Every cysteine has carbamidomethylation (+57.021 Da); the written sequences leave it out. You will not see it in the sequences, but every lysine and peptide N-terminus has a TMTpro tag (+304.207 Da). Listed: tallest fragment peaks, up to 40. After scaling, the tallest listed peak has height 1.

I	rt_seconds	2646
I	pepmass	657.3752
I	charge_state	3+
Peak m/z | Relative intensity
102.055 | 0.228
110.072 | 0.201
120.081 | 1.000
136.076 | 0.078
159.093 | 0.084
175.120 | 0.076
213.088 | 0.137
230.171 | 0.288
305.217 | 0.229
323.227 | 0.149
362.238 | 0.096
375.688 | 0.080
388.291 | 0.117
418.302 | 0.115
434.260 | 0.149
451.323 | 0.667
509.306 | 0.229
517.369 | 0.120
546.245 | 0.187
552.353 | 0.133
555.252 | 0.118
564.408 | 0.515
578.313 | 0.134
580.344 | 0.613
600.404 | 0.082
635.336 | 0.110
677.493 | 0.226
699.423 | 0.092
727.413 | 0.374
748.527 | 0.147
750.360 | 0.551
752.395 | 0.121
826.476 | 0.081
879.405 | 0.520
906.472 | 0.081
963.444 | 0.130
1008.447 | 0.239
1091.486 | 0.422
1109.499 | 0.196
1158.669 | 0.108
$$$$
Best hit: EGSGDEETLALLK (99%)
Modifications: only the fixed ones | Chemical formula: C73[13C]14H146N16[15N]4O30 | Mass error: +8.8 ppm | Intensity explained: 47% | Bond coverage: 11 of 12 | Protein: HECT domain E3 ubiquitin protein ligase 4 (Hectd4, E9Q2E4) | Residues: 119-131 | Organism: Mus musculus | Order not fixed by the main ion series: G2-S3
Labelled peaks: 451.323 (y1+), 750.360 (b5+), 879.405 (b6+), 564.408 (y2+), 1091.486 (b8-H2O+), 1008.447 (b7+), 305.217 (whole tag), 102.055 (immonium E), 677.493 (y3+), 1109.499 (b8+), 434.260 (b1+), 748.527 (y4+), 578.313 (b3+), 635.336 (b4+)

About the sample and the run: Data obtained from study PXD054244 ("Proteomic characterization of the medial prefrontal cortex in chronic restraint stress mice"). Organism of origin: Mus musculus. Experimental condition: material: medial prefrontal cortex. enzyme=trypsin. Spectrometer: Orbitrap Fusion Lumos.